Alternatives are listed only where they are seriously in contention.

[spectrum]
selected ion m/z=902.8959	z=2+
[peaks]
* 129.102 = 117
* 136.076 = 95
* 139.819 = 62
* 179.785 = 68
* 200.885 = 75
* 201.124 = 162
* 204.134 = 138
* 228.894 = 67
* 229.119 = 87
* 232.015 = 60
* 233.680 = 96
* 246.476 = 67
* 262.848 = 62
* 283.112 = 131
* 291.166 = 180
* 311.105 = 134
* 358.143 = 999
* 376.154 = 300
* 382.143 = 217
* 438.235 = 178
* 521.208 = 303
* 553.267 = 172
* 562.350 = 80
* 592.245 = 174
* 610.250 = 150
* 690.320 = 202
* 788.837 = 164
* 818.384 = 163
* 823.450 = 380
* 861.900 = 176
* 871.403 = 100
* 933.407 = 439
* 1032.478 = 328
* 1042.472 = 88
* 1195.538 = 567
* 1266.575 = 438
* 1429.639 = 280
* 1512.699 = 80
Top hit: EVM(ox)YAYVDQHDFSGK
ID confidence: 0.99
Modified residues: oxidation on M3
Theoretical neutral mass: 1803.7774 Da
Mass error: -0.1 ppm
Share of listed intensity explained: 81%
Bond coverage: 12 of 14
Protein: Brefeldin A-inhibited guanine nucleotide-exchange protein 1 (ARFGEF1, Q9Y6D6)
Position in protein: 761-775
Protein's organism: Homo sapiens
Residues the ladder does not order: E1-V2, G14-K15
Peak labels:
358.143: b3-H2O
1195.538: y10
933.407: y8
1266.575: y11
1032.478: y9
521.208: b4-H2O
376.154: b3
1429.639: y12
382.143: int. M(ox)YA
690.320: y6
291.166: y3
438.235: y4
592.245: b5-H2O
553.267: y5
788.837: y13(2+)
818.384: y7
201.124: a2
610.250: b5
204.134: y2
311.105: int. M(ox)Y
283.112: int. M(ox)Y-CO
129.102: y1-H2O
136.076: immonium Y
229.119: b2

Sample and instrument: Sample source (organism): Homo sapiens. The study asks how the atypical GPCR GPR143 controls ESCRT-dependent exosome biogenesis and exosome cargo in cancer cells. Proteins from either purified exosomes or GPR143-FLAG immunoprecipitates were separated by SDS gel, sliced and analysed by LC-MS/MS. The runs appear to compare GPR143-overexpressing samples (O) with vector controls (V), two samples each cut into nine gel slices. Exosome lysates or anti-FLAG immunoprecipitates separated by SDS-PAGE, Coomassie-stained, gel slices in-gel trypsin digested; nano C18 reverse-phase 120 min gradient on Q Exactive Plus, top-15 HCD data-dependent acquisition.